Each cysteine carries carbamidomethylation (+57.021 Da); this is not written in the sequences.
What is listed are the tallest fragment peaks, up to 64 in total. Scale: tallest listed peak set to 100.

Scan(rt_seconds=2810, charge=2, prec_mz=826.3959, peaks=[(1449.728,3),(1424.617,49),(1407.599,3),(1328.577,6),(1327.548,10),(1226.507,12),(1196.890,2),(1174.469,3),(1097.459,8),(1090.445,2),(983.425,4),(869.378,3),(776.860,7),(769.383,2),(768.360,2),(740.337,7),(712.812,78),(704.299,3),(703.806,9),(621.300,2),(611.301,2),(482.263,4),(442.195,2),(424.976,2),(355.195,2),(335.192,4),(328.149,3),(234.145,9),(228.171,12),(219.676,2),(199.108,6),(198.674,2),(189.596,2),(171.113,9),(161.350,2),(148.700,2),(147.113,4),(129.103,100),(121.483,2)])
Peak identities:
| m/z | ion |
|---|---|
| 129.103 | y1-H2O |
| 712.812 | y12++ |
| 1424.617 | y12 |
| 228.171 | b2 |
| 1226.507 | y10 |
| 1327.548 | y11 |
| 234.145 | y2 |
| 171.113 | PT-CO internal |
| 703.806 | y12-H2O++ |
| 1097.459 | y9 |
| 776.860 | y13++ |
| 740.337 | y6 |
| 199.108 | PT internal |
| 482.263 | y4 |
| 147.113 | y1 |
| 983.425 | y8 |
| 335.192 | y3 |
| 328.149 | PTE internal |
| 704.299 | y12-NH3++ |
| 869.378 | y7 |
| 1407.599 | y12-NH3 |
| 611.301 | y5 |
| 442.195 | PTEN internal |
| 768.360 | y13-NH3++ |
Call: VKPTENNEEEFTSK
Estimated confidence: 99%
Other contenders: -
PTMs: none; Theoretical neutral mass: 1650.7737 Da; Precursor mass error: +2.1 ppm; Share of listed intensity explained: 91%; Protein match: Eukaryotic translation initiation factor 5B (EIF5B, O60841); Position in protein: 81-94; Observed mass: 1650.777 Da

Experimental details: The analysed material came from Homo sapiens. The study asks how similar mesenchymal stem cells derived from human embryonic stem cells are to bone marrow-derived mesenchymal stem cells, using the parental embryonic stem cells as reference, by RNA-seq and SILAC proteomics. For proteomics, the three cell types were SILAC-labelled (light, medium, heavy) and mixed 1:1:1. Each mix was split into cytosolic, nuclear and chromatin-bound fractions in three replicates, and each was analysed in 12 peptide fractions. The sample: material: cultured cells; method: SILAC triplex (light, medium, heavy), Q Exactive HCD DDA; mixed cell types: embryonic stem cells, embryonic stem cell-derived MSC, bone marrow-derived MSC; extract: cytosolic protein fraction; fraction: 2. The technique used to fragment the peptides was HCD.